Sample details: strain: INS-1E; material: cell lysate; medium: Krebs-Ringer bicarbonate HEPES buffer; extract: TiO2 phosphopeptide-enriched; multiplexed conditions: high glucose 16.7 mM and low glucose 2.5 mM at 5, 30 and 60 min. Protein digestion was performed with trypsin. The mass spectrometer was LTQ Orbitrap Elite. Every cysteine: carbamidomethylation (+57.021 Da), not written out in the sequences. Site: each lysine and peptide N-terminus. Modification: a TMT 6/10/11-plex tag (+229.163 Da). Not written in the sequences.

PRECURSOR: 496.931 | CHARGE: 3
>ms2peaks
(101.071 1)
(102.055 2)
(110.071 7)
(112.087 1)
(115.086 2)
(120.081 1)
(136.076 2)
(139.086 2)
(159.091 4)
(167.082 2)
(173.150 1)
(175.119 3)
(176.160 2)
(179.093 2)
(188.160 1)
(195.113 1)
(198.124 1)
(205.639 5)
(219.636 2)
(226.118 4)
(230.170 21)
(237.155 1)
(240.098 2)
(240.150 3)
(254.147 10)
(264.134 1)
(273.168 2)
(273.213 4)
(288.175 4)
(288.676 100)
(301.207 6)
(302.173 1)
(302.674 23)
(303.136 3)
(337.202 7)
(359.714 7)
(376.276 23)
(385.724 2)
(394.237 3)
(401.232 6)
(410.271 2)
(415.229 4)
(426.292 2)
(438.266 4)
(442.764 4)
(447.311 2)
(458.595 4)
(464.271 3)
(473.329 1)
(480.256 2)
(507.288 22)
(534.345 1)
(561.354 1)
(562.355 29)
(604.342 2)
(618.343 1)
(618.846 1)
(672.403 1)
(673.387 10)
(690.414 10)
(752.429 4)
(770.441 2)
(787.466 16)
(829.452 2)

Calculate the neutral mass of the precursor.
A neutral mass of 1487.771 Da follows from (m/z − 1.00728) × 3.

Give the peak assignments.
y2 (562.355), b4-H3PO4++ (302.674), y1 (376.276), b3-H3PO4 (507.288), tag ion (230.170), y4 (787.466), y3 (690.414), y3-NH3 (673.387), b3-H3PO4++ (254.147), H immonium (110.071), b1 (301.207), b2 (438.266), b6-H3PO4++ (415.229), internal-PQ (226.118), W immonium (159.091), a1 (273.213), y5++ (442.764), b3++ (303.136), precursor-H3PO4+++ (464.271), y4++ (394.237), a2 (410.271), b4-H3PO4 (604.342), b2++ (219.636), y4-NH3++ (385.724), y2-NH3++ (273.168), y4-NH3 (770.441), b6-H3PO4 (829.452), Q immonium (101.071), y3-H2O (672.403), internal-PP (195.113), internal-PQ-CO (198.124)

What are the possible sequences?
{"AHS(ph)PPQWK": "firm, 99%"}

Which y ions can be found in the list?
y1, y2, y3, y4 and y5.